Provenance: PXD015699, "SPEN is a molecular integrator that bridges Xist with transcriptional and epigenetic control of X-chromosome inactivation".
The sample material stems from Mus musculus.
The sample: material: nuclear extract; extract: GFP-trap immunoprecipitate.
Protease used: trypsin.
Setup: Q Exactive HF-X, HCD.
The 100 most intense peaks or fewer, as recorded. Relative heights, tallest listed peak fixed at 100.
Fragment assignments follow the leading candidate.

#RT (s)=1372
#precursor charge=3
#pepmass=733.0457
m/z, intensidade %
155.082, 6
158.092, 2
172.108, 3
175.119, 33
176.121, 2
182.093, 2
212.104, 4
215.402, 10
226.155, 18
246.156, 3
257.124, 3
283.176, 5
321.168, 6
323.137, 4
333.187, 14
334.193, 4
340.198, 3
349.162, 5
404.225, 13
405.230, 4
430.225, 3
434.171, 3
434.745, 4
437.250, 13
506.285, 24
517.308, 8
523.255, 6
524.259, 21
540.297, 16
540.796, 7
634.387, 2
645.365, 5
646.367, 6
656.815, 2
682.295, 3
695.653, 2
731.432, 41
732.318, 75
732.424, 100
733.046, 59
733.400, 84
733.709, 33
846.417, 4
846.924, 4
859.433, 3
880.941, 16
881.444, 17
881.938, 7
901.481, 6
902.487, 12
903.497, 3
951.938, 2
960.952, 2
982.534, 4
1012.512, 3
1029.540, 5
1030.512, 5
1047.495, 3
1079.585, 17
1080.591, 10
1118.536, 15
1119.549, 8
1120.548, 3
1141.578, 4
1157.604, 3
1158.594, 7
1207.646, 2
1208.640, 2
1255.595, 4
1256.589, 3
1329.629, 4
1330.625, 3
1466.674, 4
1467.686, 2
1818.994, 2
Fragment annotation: [(175.119, "y1 +R"), (506.285, "y4 +PPH"), (634.387, "y5 +K"), (731.432, "y6 +P"), (434.745, "y7^2+ +H"), (982.534, "y9 +GG"), (1079.585, "y10 +P"), (540.297, "y10^2+"), (1207.646, "y12 +GA"), (880.941, "y19^2+"), (155.082, "b2 +PG"), (212.104, "b3 +G"), (437.250, "b5 +PK"), (859.433, "b11"), (430.225, "b11^2+"), (1047.495, "b13 +MG"), (524.259, "b13^2+"), (1118.536, "b14 +A"), (1329.629, "b17 +PGG"), (1466.674, "b18 +H"), (846.417, "b20^2+ +PK"), (158.092, "y1-NH3"), (1255.595, "b16-NH3"), (656.815, "b17-NH3^2+"), (733.046, "precursor^3+"), (226.155, "int(PK)"), (283.176, "int(GPK)"), (340.198, "int(GGPK)"), (349.162, "int(PGGH)"), (176.121, "y1 M+1"), (540.796, "y10^2+ M+1"), (846.924, "b20^2+ M+1"), (881.444, "y19^2+ M+1"), (881.938, "y19^2+ M+2"), (1080.591, "y10 M+1"), (1119.549, "b14 M+1"), (1120.548, "b14 M+2"), (1208.640, "y12 M+1"), (1256.589, "b16-NH3 M+1"), (1330.625, "b17 M+1"), (1467.686, "b18 M+1")]
Best candidate: PGGPKPGGGPGMGAPGGHPKPPHR
Reliability: confident
Mods: none
Molecular formula: C96H149N33O25S
Monoisotopic mass: 2196.1123 Da
Error: +1.3 ppm
Intensity explained: 48%
Bonds covered: 13 of 23
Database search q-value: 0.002
Taxon: Mus musculus
Measured neutral mass: 2196.115 Da